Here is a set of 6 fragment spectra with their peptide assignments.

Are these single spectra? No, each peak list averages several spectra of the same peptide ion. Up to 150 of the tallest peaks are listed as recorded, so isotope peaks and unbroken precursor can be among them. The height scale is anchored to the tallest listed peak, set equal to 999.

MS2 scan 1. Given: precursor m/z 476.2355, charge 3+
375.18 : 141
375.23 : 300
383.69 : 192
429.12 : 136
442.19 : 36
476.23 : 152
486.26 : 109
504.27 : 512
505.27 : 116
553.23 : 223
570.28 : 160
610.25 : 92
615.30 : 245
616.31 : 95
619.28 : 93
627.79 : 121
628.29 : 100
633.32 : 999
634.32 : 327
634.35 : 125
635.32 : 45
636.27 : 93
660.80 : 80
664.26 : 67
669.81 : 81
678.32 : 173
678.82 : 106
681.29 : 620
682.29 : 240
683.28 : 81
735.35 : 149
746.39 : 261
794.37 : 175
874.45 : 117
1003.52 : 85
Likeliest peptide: ATDHQQIEESLR
P(correct): 0.99
Fragment annotation:
| m/z | ion |
|---|---|
| 375.23 | y3+ |
| 504.27 | y4+ |
| 633.32 | y5+ |
| 746.39 | y6+ |
| 874.45 | y7+ |
| 570.28 | y9++ |
| 627.79 | y10++ |
| 678.32 | y11++ |
| 553.23 | b5+ |
| 681.29 | b6+ |
| 794.37 | b7+ |
| 486.26 | y4-H2O+ |
| 615.30 | y5-H2O+ |
| 619.28 | y10-NH3++ |
| 669.81 | y11-NH3++ |
| 664.26 | b6-NH3+ |
| 476.23 | precursor+++ |
| 505.27 | y4+ 13C |
| 616.31 | y5-H2O+ 13C |
| 628.29 | y10++ 13C |
| 634.32 | y5+ 13C |
| 635.32 | y5+ 13C2 |
| 678.82 | y11++ 13C |
| 682.29 | b6+ 13C |

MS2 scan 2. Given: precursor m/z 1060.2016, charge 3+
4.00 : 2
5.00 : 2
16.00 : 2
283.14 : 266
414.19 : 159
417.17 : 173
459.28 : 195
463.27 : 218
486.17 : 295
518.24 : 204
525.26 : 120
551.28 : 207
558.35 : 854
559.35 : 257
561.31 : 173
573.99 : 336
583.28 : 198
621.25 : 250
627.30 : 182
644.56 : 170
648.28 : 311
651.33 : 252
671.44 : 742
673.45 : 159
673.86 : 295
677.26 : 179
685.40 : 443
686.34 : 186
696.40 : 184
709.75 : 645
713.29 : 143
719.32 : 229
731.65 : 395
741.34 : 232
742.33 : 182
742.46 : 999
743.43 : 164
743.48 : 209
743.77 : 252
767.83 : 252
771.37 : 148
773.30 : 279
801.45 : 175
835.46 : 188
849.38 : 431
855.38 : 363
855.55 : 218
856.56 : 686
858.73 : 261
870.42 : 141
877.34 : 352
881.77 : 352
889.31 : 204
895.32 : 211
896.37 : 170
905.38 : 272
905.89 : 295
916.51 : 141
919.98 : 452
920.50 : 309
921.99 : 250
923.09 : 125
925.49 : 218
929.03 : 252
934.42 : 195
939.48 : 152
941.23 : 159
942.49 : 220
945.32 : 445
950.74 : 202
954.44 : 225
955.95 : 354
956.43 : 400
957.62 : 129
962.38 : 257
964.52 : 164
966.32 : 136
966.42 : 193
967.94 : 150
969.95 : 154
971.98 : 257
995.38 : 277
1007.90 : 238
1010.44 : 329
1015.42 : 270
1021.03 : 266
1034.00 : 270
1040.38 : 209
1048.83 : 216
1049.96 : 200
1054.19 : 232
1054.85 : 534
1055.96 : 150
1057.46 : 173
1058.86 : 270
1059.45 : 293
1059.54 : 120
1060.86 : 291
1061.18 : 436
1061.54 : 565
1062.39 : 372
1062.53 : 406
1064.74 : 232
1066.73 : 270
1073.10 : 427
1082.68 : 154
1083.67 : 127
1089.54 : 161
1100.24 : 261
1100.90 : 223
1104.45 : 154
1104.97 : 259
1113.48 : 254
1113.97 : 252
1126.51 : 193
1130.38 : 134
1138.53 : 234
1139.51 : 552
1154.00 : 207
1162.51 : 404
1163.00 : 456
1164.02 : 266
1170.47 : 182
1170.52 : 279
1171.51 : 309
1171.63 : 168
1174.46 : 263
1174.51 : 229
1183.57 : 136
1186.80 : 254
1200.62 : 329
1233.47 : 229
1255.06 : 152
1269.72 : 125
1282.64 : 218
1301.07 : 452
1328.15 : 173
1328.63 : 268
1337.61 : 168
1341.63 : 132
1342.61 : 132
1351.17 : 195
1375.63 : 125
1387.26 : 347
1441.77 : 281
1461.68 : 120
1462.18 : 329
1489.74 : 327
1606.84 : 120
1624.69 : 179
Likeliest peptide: AAADPVTDGGPSVSDPDAWTDAQVLALVQALK
P(correct): 0.90
Fragment annotation:
| m/z | ion |
|---|---|
| 459.28 | y4+ |
| 558.35 | y5+ |
| 671.44 | y6+ |
| 742.46 | y7+ |
| 855.55 | y8+ |
| 1082.68 | y10+ |
| 685.40 | y13++ |
| 919.98 | y17++ |
| 1021.03 | y19++ |
| 525.26 | b6+ |
| 741.34 | b8+ |
| 855.38 | b10+ |
| 1138.53 | b13+ |
| 934.42 | b11-H2O+ |
| 1054.19 | precursor-H2O+++ |
| 559.35 | y5+ 13C |
| 742.33 | b8+ 13C |
| 743.48 | y7+ 13C |
| 920.50 | y17++ 13C |
| 1083.67 | y10+ 13C |

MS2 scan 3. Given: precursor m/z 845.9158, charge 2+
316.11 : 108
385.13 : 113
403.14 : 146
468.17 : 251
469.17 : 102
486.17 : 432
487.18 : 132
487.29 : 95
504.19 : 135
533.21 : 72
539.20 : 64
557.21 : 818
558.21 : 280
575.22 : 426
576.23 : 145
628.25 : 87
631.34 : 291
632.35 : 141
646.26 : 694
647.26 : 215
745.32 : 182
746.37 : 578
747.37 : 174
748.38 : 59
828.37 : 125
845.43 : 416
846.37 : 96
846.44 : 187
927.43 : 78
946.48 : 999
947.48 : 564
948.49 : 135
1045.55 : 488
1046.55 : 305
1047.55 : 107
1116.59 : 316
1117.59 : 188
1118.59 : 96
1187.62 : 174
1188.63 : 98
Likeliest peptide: [+42.0106]-ASDSTAAVTVDGSALAGR
P(correct): 0.99
Fragment annotation:
| m/z | ion |
|---|---|
| 487.29 | y5+ |
| 631.34 | y7+ |
| 746.37 | y8+ |
| 946.48 | y10+ |
| 1045.55 | y11+ |
| 1116.59 | y12+ |
| 1187.62 | y13+ |
| 316.11 | b3+ |
| 403.14 | b4+ |
| 504.19 | b5+ |
| 575.22 | b6+ |
| 646.26 | b7+ |
| 745.32 | b8+ |
| 385.13 | b4-H2O+ |
| 486.17 | b5-H2O+ |
| 557.21 | b6-H2O+ |
| 628.25 | b7-H2O+ |
| 828.37 | b9-H2O+ |
| 927.43 | b10-H2O+ |
| 487.18 | b5-H2O+ 13C |
| 558.21 | b6-H2O+ 13C |
| 576.23 | b6+ 13C |
| 632.35 | y7+ 13C |
| 647.26 | b7+ 13C |
| 747.37 | y8+ 13C |
| 748.38 | y8+ 13C2 |
| 947.48 | y10+ 13C |
| 948.49 | y10+ 13C2 |
| 1046.55 | y11+ 13C |
| 1047.55 | y11+ 13C2 |
| 1117.59 | y12+ 13C |
| 1118.59 | y12+ 13C2 |
| 1188.63 | y13+ 13C |

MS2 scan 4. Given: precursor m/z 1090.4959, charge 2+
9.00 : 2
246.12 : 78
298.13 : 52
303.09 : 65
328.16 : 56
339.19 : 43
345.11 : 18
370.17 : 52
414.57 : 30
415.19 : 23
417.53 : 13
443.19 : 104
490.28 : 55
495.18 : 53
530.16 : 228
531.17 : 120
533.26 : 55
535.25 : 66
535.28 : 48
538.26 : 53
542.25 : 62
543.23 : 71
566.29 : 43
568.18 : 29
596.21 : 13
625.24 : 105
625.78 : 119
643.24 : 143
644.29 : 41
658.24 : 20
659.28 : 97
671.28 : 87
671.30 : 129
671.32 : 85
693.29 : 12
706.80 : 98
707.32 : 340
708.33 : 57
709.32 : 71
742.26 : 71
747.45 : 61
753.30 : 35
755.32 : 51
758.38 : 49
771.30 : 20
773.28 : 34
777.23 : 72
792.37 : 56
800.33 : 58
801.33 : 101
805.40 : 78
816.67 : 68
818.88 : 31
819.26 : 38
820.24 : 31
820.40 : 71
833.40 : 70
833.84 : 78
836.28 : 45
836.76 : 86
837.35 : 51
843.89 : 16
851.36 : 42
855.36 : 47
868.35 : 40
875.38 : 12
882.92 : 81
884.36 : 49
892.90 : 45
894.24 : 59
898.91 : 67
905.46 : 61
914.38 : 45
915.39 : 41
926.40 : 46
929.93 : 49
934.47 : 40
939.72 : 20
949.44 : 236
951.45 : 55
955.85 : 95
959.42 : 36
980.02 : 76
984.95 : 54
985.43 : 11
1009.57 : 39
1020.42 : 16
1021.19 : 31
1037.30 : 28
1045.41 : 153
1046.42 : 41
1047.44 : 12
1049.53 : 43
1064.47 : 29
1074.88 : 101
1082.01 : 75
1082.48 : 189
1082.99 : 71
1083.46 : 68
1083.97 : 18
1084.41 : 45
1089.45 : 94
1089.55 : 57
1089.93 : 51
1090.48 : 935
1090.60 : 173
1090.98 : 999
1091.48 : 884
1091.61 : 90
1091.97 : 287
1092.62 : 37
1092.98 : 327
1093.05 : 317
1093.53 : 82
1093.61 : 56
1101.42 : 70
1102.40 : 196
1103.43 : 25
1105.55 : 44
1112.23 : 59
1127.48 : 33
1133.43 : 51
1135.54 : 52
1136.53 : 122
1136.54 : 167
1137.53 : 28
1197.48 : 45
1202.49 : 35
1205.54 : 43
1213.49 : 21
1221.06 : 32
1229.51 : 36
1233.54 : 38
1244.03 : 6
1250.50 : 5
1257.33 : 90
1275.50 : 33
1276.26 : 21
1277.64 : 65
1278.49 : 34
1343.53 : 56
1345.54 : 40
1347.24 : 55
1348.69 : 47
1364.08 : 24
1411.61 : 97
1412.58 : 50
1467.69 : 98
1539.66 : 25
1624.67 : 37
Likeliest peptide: DPMVLDENMSVEISSPSSSR
P(correct): 0.99
Fragment annotation:
| m/z | ion |
|---|---|
| 533.26 | y5+ |
| 707.32 | y7+ |
| 820.40 | y8+ |
| 949.44 | y9+ |
| 1135.54 | y11+ |
| 755.32 | y14++ |
| 1624.67 | y15+ |
| 443.19 | b4+ |
| 671.30 | b6+ |
| 800.33 | b7+ |
| 914.38 | b8+ |
| 1045.41 | b9+ |
| 538.26 | b5-H2O+ |
| 1213.49 | b11-H2O+ |
| 1343.53 | b12-NH3+ |
| 415.19 | a4+ |
| 1090.48 | precursor++ |
| 708.33 | y7+ 13C |
| 915.39 | b8+ 13C |
| 1046.42 | b9+ 13C |
| 1047.44 | b9+ 13C2 |
| 1090.98 | precursor++ 13C |
| 1091.48 | precursor++ 13C2 |
| 1091.97 | precursor++ 13C3 |

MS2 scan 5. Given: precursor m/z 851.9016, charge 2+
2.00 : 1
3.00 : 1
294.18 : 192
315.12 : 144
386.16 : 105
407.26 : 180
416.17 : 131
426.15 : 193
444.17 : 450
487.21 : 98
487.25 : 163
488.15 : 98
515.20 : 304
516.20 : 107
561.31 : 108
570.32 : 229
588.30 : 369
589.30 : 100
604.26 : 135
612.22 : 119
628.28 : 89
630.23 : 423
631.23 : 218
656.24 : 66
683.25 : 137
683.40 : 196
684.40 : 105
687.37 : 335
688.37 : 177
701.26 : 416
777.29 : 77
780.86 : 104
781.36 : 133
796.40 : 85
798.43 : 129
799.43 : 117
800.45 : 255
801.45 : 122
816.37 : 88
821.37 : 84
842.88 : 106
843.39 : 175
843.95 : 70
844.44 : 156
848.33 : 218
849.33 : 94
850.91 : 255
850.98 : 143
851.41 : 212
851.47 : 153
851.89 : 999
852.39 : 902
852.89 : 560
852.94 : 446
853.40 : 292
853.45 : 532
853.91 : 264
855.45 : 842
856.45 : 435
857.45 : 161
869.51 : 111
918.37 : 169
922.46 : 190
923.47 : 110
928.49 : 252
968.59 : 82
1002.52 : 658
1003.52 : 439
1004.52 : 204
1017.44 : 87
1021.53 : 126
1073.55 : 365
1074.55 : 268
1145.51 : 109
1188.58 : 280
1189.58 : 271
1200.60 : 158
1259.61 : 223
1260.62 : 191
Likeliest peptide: AAGDEADAFGDLYLFK
P(correct): 0.99
Fragment annotation:
| m/z | ion |
|---|---|
| 294.18 | y2+ |
| 407.26 | y3+ |
| 570.32 | y4+ |
| 683.40 | y5+ |
| 798.43 | y6+ |
| 855.45 | y7+ |
| 1002.52 | y8+ |
| 1073.55 | y9+ |
| 1188.58 | y10+ |
| 1259.61 | y11+ |
| 780.86 | y14++ |
| 816.37 | y15++ |
| 444.17 | b5+ |
| 515.20 | b6+ |
| 630.23 | b7+ |
| 701.26 | b8+ |
| 848.33 | b9+ |
| 426.15 | b5-H2O+ |
| 612.22 | b7-H2O+ |
| 683.25 | b8-H2O+ |
| 416.17 | a5+ |
| 487.21 | a6+ |
| 842.88 | precursor-H2O++ |
| 851.89 | precursor++ |
| 516.20 | b6+ 13C |
| 631.23 | b7+ 13C |
| 684.40 | y5+ 13C |
| 781.36 | y14++ 13C |
| 799.43 | y6+ 13C |
| 843.39 | precursor-H2O++ 13C |
| 849.33 | b9+ 13C |
| 852.39 | precursor++ 13C |
| 852.89 | precursor++ 13C2 |
| 853.40 | precursor++ 13C3 |
| 856.45 | y7+ 13C |
| 857.45 | y7+ 13C2 |
| 1003.52 | y8+ 13C |
| 1004.52 | y8+ 13C2 |
| 1074.55 | y9+ 13C |
| 1189.58 | y10+ 13C |
| 1260.62 | y11+ 13C |

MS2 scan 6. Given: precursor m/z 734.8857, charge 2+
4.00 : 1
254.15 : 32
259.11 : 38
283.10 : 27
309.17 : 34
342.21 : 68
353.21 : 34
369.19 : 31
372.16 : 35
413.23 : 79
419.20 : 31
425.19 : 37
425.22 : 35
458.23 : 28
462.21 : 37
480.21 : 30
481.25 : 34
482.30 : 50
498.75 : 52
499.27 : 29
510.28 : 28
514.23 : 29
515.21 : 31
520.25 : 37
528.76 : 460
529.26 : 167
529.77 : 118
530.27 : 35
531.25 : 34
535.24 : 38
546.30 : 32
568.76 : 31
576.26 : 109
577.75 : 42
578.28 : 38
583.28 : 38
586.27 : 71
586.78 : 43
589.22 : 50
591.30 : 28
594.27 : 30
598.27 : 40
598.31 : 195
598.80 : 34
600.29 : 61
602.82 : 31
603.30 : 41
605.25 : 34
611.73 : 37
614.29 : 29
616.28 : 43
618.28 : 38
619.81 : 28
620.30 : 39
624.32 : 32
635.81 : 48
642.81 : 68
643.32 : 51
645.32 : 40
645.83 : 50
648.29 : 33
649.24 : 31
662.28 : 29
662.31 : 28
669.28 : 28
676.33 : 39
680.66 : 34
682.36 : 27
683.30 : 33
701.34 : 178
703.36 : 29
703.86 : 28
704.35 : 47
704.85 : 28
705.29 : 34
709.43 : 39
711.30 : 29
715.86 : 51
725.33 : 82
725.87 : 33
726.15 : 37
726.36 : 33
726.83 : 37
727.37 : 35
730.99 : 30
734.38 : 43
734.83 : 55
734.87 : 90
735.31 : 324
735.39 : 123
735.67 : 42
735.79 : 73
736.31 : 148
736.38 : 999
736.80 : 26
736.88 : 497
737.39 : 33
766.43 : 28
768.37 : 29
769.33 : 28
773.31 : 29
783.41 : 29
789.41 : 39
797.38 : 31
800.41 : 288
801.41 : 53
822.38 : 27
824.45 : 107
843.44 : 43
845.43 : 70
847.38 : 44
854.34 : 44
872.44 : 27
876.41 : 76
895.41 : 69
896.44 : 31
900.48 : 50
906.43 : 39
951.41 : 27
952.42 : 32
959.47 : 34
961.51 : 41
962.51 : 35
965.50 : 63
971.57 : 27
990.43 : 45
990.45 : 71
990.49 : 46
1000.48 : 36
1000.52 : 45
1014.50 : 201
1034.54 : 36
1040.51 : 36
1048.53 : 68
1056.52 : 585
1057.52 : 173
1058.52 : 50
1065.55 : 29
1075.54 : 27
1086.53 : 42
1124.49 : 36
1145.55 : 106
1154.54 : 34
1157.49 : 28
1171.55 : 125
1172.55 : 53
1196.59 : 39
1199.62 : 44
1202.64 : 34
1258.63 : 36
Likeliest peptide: ALLDPNGLVNEGEK
P(correct): 0.99
Fragment annotation:
| m/z | ion |
|---|---|
| 462.21 | y4+ |
| 576.26 | y5+ |
| 845.43 | y8+ |
| 959.47 | y9+ |
| 1056.52 | y10+ |
| 528.76 | y10++ |
| 1171.55 | y11+ |
| 586.27 | y11++ |
| 642.81 | y12++ |
| 413.23 | b4+ |
| 510.28 | b5+ |
| 624.32 | b6+ |
| 520.25 | y10-NH3++ |
| 1154.54 | y11-NH3+ |
| 577.75 | y11-NH3++ |
| 725.87 | precursor-H2O++ |
| 734.87 | precursor++ |
| 529.26 | y10++ 13C |
| 529.77 | y10++ 13C2 |
| 530.27 | y10++ 13C3 |
| 586.78 | y11++ 13C |
| 643.32 | y12++ 13C |
| 726.36 | precursor-H2O++ 13C |
| 1057.52 | y10+ 13C |
| 1058.52 | y10+ 13C2 |
| 1172.55 | y11+ 13C |

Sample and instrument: The origin of the sample is Zea mays. Fragmentation by CID.